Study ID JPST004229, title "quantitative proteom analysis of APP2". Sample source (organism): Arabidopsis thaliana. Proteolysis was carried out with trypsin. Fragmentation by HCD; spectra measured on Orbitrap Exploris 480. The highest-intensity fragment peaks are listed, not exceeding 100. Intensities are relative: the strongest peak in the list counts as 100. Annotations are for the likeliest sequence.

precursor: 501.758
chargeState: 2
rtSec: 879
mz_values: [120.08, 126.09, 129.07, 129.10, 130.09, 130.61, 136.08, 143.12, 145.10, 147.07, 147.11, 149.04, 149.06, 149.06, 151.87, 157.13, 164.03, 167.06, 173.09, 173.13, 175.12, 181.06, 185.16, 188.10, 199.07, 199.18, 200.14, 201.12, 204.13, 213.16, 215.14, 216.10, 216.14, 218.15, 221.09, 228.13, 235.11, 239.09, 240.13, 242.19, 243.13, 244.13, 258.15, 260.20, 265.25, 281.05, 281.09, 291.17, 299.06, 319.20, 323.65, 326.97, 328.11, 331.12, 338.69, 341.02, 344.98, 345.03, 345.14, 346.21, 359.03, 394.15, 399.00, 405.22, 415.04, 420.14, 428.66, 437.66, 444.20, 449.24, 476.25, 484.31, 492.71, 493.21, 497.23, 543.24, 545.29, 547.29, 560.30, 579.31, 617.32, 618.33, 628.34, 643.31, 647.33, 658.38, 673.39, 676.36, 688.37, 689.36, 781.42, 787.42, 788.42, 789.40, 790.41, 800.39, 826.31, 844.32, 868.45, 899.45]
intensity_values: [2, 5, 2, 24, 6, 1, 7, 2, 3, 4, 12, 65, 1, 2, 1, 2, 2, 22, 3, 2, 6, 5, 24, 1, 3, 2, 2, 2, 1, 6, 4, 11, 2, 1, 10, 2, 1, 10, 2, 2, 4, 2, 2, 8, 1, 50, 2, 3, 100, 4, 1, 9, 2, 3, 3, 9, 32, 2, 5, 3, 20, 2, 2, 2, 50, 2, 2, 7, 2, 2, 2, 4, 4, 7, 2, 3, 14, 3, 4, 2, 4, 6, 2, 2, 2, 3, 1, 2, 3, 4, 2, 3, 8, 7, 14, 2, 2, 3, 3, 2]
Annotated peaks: 147.11 = y1 +K | 218.15 = y2 +A | 319.20 = y3 +T | 545.29 = y5 +PE | 658.38 = y6 +I | 787.42 = y7 +E | 216.10 = b2 +SQ | 345.14 = b3 +E | 129.10 = y1-H2O | 130.09 = y1-NH3 | 200.14 = y2-H2O | 201.12 = y2-NH3 | 449.24 = y8-H2O 2+ | 199.07 = b2-NH3 | 328.11 = b3-NH3 | 188.10 = a2
Possible peptides:
  SQEIPETAK (fairly high, 90%)
Elemental formula: C42H71N11O17 | Measured neutral mass: 1001.501 Da
Apparently also in the isolation window: VITAAAEAQK (2+, m/z 501.28): 213.16 = b2 | 346.21 = y3 | 617.32 = y6 | 688.37 = y7 | 789.40 = y8